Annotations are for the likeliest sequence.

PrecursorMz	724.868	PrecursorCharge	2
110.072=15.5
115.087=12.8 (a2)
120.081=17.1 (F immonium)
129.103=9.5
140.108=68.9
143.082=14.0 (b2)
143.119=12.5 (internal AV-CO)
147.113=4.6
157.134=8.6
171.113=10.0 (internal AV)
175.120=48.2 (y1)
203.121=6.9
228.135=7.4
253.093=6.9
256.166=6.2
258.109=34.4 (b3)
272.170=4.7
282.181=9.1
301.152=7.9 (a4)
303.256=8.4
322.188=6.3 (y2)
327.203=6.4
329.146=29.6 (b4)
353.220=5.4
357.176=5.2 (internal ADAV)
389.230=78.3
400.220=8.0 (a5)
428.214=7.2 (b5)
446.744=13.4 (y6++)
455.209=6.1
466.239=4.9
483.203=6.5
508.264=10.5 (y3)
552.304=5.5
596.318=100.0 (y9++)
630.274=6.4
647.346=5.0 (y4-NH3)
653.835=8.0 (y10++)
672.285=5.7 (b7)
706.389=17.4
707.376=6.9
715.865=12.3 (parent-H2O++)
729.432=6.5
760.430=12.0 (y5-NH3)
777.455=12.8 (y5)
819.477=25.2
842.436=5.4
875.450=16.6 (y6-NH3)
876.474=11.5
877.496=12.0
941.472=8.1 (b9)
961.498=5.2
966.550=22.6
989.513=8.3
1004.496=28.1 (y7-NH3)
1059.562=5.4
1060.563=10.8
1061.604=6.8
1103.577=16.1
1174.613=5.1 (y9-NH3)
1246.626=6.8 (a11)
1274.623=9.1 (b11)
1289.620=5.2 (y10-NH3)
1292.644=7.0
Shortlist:
* AADAVEDLRWFR [secure, 99%]
Modified residues: none | Chemical formula: C65H97N19O19 | Protein: Protein kinase C and casein kinase substrate in neurons protein 2 (PACSIN2, Q9UNF0) | Position in protein: 276-287 | Neutral mass: 1447.721 Da

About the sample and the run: Sample: Homo sapiens. Experimental condition: strain: U2OS; material: cells (histone gel bands from total extract). Proteins were digested with trypsin. Mass spectrometer: Q Exactive HF. Fragmentation method: HCD.